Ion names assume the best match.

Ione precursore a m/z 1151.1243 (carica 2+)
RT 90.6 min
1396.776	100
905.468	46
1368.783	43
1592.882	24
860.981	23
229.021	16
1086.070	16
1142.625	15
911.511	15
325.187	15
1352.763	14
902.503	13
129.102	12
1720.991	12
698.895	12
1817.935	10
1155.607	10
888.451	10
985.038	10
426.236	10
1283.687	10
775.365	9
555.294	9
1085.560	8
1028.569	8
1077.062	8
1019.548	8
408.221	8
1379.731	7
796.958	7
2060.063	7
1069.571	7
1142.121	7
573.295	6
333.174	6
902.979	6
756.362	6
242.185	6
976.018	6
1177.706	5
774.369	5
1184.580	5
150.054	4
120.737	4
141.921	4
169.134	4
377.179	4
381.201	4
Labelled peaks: {"y3 +SNL": 333.174, "y8": 905.468, "y16": 1817.935, "y18 +LE": 2060.063, "b2 +KL": 242.185, "b9": 1069.571, "b11 +IT": 1283.687, "b12 +I": 1396.776, "b12++": 698.895, "b14 +PV": 1592.882, "b14++": 796.958, "b15 +Q": 1720.991, "b15++": 860.981, "b16++ +T": 911.511, "b17++ +F": 985.038, "b18++ +S": 1028.569, "b19++ +N": 1085.560, "y8-NH3": 888.451, "b12-NH3": 1379.731, "b16-H2O++": 902.503, "b16-NH3++": 902.979, "b17-H2O++": 976.018, "b18-H2O++": 1019.548, "b19-NH3++": 1077.062, "a12": 1368.783, "precursor-H2O++": 1142.121, "precursor-NH3++": 1142.625, "int. PVQ": 325.187, "int. QTF": 377.179, "int. PVQT": 426.236, "b19++ M+1": 1086.070}
Peptide matches:
1. KLLEGEENRITIPVQTFSNL, probability 99%
Mods: none | Elemental formula: C102H169N27O33 | Backbone bonds with an ion: 11 of 19 | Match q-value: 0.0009 | Protein: Glial fibrillary acidic protein (GFAP, P14136) | Observed mass: 2300.234 Da | Stretches of unproven order: K1-L2, L3-E4, G5-R9, I10-T11, P13-V14

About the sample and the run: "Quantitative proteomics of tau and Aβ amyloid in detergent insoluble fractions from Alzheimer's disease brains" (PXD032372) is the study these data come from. organism=Homo sapiens. The sample: material: frontal cortex; clinical group: Alzheimer's disease. Peptides were generated by digestion with Lys-N. The peptide ions were fragmented by HCD; the mass spectrometer was Orbitrap Eclipse.